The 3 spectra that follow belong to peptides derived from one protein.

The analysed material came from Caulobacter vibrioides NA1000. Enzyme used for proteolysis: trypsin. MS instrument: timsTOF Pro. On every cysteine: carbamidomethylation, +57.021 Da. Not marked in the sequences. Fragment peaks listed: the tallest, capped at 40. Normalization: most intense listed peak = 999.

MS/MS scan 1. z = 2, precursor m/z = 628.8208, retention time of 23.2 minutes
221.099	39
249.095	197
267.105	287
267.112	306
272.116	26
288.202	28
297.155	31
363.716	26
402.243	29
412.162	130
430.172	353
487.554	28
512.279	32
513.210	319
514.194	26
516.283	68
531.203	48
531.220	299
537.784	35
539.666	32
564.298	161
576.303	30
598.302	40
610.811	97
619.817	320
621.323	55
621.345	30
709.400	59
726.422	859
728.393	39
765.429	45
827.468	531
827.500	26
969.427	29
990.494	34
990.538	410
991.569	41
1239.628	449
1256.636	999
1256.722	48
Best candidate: EHYTPLNNIR, probability 0.99
Ion assignments:
221.099	39 = ?
249.095	197 = b2-H2O+
267.105	287 = ?
267.112	306 = b2+
272.116	26 = ?
288.202	28 = y2+
297.155	31 = ?
363.716	26 = y6++
402.243	29 = y3+
412.162	130 = b3-H2O+
430.172	353 = b3+
487.554	28 = ?
512.279	32 = ?
513.210	319 = b4-H2O+
514.194	26 = ?
516.283	68 = y4+
531.203	48 = ?
531.220	299 = b4+
537.784	35 = ?
539.666	32 = ?
564.298	161 = y9++
576.303	30 = ?
598.302	40 = ?
610.811	97 = ?
619.817	320 = precursor-H2O++
621.323	55 = ?
621.345	30 = ?
709.400	59 = y6-NH3+
726.422	859 = y6+
728.393	39 = ?
765.429	45 = ?
827.468	531 = y7+
827.500	26 = ?
969.427	29 = b8+
990.494	34 = ?
990.538	410 = y8+
991.569	41 = ?
1239.628	449 = ?
1256.636	999 = precursor+
1256.722	48 = ?

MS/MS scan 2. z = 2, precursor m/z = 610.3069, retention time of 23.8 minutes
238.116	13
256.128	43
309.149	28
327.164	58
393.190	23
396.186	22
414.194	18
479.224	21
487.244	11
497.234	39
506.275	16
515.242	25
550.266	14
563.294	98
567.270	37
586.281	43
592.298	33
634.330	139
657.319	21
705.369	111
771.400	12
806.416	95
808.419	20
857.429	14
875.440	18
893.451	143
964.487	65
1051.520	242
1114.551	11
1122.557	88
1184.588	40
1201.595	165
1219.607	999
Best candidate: PASASTAAGLMSR, probability 0.99
Ion assignments:
238.116	13 = b3-H2O+
256.128	43 = b3+
309.149	28 = ?
327.164	58 = b4+
393.190	23 = y3+
396.186	22 = b5-H2O+
414.194	18 = b5+
479.224	21 = ?
487.244	11 = ?
497.234	39 = b6-H2O+
506.275	16 = y4+
515.242	25 = b6+
550.266	14 = ?
563.294	98 = y5+
567.270	37 = ?
586.281	43 = b7+
592.298	33 = ?
634.330	139 = y6+
657.319	21 = b8+
705.369	111 = y7+
771.400	12 = ?
806.416	95 = y8+
808.419	20 = ?
857.429	14 = ?
875.440	18 = y9-H2O+
893.451	143 = y9+
964.487	65 = y10+
1051.520	242 = y11+
1114.551	11 = ?
1122.557	88 = y12+
1184.588	40 = ?
1201.595	165 = ?
1219.607	999 = precursor+

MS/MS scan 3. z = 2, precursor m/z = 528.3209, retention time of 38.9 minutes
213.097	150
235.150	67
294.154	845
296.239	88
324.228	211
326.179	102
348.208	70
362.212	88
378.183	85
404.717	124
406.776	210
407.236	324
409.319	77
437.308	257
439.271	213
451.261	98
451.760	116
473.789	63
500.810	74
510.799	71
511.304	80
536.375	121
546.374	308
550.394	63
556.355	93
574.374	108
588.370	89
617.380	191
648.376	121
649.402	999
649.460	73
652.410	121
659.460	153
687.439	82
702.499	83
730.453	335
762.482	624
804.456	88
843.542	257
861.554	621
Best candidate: GHVLPLLLHG, probability 0.99
Ion assignments:
213.097	150 = y2+
235.150	67 = ?
294.154	845 = b3+
296.239	88 = ?
324.228	211 = int LPL
326.179	102 = y3+
348.208	70 = ?
362.212	88 = ?
378.183	85 = ?
404.717	124 = ?
406.776	210 = ?
407.236	324 = b4+
409.319	77 = ?
437.308	257 = int LPLL
439.271	213 = y4+
451.261	98 = ?
451.760	116 = ?
473.789	63 = ?
500.810	74 = ?
510.799	71 = ?
511.304	80 = ?
536.375	121 = ?
546.374	308 = ?
550.394	63 = ?
556.355	93 = ?
574.374	108 = ?
588.370	89 = ?
617.380	191 = b6+
648.376	121 = ?
649.402	999 = y6+
649.460	73 = ?
652.410	121 = ?
659.460	153 = ?
687.439	82 = ?
702.499	83 = ?
730.453	335 = b7+
762.482	624 = y7+
804.456	88 = ?
843.542	257 = b8+
861.554	621 = y8+

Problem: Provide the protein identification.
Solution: 2-oxoglutarate dehydrogenase E1 component (sucA, A0A0H3C4B5).

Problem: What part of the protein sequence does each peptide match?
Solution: GHVLPLLLHG (387-396), EHYTPLNNIR (679-688), PASASTAAGLMSR (961-973).

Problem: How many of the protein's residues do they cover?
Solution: 3%, that is 33 of 987 residues.